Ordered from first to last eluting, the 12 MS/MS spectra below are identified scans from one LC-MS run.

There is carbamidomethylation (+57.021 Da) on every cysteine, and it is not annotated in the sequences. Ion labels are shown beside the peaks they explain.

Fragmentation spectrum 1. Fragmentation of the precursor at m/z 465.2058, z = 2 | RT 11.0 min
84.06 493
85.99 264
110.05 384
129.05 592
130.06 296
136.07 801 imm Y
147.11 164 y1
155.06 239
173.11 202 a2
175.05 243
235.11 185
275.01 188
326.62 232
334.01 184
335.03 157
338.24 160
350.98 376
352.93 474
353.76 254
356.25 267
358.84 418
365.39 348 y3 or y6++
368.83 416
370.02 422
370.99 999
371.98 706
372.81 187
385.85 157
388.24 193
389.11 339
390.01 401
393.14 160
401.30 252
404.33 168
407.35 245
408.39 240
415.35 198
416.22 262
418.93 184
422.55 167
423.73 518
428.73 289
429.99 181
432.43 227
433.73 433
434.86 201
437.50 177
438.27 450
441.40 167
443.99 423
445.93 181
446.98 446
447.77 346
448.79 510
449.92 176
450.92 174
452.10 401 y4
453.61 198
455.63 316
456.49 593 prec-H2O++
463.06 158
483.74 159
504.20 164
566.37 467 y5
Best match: EAYNSM[Oxidation]AK (98%)
Modified residues: oxidation on M6
Calculated monoisotopic mass: 928.3960 Da
Bond coverage: 3 of 7
Measured neutral mass: 928.397 Da

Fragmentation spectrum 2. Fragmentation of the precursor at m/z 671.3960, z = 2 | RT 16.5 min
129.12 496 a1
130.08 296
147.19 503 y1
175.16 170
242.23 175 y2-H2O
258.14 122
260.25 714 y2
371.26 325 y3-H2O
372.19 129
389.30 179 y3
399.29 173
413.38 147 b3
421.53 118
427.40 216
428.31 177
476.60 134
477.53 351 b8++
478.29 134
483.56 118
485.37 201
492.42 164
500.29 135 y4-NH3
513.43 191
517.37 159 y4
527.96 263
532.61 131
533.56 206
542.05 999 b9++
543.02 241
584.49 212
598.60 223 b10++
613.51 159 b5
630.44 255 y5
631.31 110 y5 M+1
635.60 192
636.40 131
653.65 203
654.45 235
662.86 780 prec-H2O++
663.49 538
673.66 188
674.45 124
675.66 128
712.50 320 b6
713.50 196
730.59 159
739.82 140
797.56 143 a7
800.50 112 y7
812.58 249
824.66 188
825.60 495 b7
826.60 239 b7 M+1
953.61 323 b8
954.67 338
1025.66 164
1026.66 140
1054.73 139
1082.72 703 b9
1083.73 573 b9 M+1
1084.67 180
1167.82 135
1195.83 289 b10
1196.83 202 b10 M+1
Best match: RKQEAVIQELK (99%)
Modified residues: none
Calculated monoisotopic mass: 1340.7776 Da
Bond coverage: 8 of 10
Measured neutral mass: 1340.777 Da

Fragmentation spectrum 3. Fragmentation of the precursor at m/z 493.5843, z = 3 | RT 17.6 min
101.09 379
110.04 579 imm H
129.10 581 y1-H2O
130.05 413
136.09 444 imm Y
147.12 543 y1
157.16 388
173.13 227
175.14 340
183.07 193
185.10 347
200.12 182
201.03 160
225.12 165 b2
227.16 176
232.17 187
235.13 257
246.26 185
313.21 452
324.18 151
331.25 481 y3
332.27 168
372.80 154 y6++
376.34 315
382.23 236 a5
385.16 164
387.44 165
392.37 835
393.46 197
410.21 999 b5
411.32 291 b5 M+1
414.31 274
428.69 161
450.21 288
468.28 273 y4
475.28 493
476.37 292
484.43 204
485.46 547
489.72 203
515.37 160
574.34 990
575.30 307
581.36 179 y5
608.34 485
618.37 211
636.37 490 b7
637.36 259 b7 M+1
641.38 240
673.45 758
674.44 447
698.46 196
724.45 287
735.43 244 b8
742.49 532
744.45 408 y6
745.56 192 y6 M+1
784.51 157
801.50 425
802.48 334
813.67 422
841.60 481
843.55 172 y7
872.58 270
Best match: HSGGAPEVYIHPSK (99%)
Modified residues: none
Calculated monoisotopic mass: 1477.7314 Da
Bond coverage: 8 of 13
Measured neutral mass: 1477.731 Da

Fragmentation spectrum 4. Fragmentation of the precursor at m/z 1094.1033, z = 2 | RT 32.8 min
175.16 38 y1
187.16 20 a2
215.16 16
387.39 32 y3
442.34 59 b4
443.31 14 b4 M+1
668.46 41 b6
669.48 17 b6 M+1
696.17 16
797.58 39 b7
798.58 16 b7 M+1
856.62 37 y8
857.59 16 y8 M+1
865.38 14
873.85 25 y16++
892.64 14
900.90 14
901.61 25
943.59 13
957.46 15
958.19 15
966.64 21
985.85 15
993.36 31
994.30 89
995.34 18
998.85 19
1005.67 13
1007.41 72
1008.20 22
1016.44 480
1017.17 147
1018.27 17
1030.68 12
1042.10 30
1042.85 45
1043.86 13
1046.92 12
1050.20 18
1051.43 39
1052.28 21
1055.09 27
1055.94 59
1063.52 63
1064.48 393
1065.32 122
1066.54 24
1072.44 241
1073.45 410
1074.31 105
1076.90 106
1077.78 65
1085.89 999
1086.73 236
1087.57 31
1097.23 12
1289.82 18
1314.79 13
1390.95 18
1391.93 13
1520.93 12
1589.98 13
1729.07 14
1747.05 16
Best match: TLARPEEAHVARPAATELVR (99%)
Modified residues: none
Calculated monoisotopic mass: 2186.1920 Da
Bond coverage: 6 of 19
Measured neutral mass: 2186.192 Da

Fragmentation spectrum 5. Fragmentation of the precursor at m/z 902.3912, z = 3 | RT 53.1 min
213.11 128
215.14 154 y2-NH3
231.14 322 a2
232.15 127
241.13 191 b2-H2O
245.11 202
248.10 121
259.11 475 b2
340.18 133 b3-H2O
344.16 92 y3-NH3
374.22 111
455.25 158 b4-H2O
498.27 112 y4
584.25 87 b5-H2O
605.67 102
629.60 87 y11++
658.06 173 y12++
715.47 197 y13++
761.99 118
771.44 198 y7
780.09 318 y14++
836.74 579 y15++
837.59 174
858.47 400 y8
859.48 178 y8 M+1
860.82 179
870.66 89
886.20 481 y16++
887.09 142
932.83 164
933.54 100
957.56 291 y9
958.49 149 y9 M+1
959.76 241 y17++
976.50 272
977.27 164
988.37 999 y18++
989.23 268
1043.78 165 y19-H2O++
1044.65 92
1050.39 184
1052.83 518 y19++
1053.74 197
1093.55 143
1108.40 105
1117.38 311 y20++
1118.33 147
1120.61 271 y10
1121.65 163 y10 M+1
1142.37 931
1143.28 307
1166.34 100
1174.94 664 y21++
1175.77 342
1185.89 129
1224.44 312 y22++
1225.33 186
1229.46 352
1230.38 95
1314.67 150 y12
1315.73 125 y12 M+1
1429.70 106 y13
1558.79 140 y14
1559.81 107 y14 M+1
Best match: EEVDEEGFVIEDGHYVSGSEHEGR (99%)
Modified residues: none
Calculated monoisotopic mass: 2704.1525 Da
Bond coverage: 17 of 23
Measured neutral mass: 2704.152 Da

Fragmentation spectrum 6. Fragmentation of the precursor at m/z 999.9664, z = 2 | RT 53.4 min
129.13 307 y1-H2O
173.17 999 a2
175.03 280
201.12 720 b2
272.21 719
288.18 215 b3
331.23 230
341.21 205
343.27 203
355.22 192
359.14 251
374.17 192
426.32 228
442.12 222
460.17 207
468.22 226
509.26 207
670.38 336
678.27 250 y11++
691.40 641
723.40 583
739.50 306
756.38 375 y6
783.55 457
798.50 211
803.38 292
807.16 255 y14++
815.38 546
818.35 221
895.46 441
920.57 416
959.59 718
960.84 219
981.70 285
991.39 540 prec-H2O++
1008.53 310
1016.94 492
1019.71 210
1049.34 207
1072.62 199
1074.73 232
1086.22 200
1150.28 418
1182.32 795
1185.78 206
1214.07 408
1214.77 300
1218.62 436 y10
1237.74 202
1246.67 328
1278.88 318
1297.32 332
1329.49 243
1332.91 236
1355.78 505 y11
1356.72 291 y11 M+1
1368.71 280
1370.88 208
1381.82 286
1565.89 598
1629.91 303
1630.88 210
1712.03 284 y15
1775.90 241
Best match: EASVSAVHSDFISYEETK (90%)
Modified residues: none
Calculated monoisotopic mass: 1997.9218 Da
Bond coverage: 6 of 17
Measured neutral mass: 1997.918 Da

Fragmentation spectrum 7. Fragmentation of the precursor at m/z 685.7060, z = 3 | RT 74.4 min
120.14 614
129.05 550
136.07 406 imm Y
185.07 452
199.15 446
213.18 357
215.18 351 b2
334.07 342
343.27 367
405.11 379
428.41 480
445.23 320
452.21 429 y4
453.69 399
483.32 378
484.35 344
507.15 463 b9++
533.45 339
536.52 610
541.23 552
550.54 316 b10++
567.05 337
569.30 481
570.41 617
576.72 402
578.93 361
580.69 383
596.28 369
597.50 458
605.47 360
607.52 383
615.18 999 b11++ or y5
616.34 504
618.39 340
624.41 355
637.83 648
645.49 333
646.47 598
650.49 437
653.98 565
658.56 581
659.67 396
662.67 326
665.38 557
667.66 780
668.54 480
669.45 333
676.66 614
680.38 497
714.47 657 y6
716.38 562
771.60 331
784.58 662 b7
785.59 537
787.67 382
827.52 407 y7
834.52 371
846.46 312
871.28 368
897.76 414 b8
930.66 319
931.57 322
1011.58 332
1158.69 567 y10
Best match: ITVKDQVIDSELVYAYAK (99%)
Modified residues: none
Calculated monoisotopic mass: 2054.0936 Da
Bond coverage: 8 of 17
Measured neutral mass: 2054.096 Da

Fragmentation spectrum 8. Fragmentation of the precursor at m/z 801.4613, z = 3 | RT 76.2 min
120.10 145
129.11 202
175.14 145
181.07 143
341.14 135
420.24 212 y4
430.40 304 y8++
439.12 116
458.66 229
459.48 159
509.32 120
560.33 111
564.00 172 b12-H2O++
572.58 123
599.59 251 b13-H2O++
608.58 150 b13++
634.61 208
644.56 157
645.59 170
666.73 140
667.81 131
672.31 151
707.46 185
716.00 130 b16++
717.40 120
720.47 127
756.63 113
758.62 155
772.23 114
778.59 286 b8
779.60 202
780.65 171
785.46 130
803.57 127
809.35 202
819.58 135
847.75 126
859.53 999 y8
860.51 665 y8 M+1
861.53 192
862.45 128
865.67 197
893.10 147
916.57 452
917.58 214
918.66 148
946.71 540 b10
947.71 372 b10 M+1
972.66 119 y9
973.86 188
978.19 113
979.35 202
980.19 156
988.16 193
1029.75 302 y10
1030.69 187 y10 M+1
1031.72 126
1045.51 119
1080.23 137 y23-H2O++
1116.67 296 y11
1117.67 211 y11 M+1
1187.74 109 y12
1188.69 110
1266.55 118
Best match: KPLVGGLLPAPTAASGLPQDVSSVK (90%)
Modified residues: none
Calculated monoisotopic mass: 2401.3581 Da
Bond coverage: 8 of 24
Measured neutral mass: 2401.362 Da

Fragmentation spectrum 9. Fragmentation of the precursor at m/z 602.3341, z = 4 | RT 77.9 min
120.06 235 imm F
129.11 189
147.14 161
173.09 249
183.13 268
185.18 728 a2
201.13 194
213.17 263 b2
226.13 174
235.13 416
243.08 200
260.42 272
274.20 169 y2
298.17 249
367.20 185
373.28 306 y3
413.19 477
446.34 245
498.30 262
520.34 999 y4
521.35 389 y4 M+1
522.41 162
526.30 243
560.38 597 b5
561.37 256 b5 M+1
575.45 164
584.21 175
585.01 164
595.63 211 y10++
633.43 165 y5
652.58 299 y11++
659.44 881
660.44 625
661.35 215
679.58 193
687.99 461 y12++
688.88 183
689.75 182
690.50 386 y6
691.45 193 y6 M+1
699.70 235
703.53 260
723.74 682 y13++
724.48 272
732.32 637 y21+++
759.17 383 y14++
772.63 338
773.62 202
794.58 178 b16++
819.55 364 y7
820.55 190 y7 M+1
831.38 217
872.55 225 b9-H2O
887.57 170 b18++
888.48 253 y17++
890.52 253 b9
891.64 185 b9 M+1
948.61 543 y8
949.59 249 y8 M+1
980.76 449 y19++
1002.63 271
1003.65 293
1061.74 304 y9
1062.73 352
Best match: VLPHLADGSAAANKLEEGIFVVR (99%)
Modified residues: none
Calculated monoisotopic mass: 2405.3067 Da
Bond coverage: 17 of 22
Measured neutral mass: 2405.307 Da

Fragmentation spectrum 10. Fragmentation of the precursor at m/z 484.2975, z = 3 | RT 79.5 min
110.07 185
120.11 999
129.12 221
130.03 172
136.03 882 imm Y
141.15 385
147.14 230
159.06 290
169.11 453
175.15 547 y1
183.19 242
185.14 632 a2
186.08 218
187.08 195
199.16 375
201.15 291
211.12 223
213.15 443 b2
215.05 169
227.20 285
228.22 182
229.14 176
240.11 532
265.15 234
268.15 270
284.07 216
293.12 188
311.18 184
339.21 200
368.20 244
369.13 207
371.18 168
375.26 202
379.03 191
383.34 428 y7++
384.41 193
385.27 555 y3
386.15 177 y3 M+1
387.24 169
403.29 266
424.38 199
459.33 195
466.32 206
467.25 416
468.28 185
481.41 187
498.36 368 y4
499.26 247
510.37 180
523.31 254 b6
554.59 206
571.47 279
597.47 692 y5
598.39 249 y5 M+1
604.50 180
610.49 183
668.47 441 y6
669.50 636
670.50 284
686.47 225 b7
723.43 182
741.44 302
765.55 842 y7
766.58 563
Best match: VLAPAAYPAVLPLR (99%)
Modified residues: none
Calculated monoisotopic mass: 1449.8708 Da
Bond coverage: 8 of 13
Measured neutral mass: 1449.871 Da

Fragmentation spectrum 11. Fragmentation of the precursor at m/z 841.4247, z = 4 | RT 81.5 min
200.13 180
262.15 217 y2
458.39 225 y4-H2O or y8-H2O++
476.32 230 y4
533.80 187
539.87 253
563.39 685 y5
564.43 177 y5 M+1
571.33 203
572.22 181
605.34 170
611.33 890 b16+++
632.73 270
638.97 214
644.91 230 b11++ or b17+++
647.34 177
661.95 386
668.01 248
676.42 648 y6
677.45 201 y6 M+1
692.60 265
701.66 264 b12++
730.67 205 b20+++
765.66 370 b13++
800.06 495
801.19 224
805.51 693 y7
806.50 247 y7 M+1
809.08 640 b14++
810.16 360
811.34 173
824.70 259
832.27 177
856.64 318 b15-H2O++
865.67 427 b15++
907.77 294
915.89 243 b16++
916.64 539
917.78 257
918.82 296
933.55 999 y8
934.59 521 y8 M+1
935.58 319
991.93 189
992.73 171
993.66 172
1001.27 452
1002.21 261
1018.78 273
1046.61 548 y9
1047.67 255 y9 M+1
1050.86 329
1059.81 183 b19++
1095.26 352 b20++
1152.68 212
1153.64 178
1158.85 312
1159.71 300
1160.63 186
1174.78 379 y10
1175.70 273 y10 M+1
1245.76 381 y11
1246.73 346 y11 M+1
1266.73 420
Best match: SEHKLQSM[Oxidation]TETIQSLTTSVAQLQEISDVSR (99%)
Modified residues: oxidation on M8
Calculated monoisotopic mass: 3361.6671 Da
Bond coverage: 14 of 29
Measured neutral mass: 3361.670 Da

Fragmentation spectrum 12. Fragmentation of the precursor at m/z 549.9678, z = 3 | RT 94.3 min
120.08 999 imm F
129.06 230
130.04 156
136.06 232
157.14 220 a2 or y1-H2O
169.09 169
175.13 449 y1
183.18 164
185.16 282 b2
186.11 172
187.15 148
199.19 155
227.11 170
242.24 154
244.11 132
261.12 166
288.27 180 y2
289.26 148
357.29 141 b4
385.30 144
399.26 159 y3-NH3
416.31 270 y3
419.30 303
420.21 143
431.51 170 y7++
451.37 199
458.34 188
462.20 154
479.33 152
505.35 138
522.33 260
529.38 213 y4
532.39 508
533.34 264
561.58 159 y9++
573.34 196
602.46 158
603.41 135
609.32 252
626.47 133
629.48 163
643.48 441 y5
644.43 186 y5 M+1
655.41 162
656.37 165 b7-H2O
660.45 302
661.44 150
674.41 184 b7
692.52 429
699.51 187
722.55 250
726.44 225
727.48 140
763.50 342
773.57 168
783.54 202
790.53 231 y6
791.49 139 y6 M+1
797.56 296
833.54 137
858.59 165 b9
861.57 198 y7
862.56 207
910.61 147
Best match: LADGLGFLAM[Oxidation]NLQLR (99%)
Modified residues: oxidation on M10
Calculated monoisotopic mass: 1646.8814 Da
Bond coverage: 11 of 14
Measured neutral mass: 1646.882 Da

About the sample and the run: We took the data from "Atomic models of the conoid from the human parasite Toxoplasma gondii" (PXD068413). The specimen is from Toxoplasma gondii. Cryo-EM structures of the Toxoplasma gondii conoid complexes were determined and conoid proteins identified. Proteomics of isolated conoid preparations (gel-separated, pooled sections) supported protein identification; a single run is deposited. Protease for the digest: trypsin. Measurements were performed with Orbitrap Eclipse as the instrument. Fragments were measured at unit resolution, so match them within 0.5 m/z.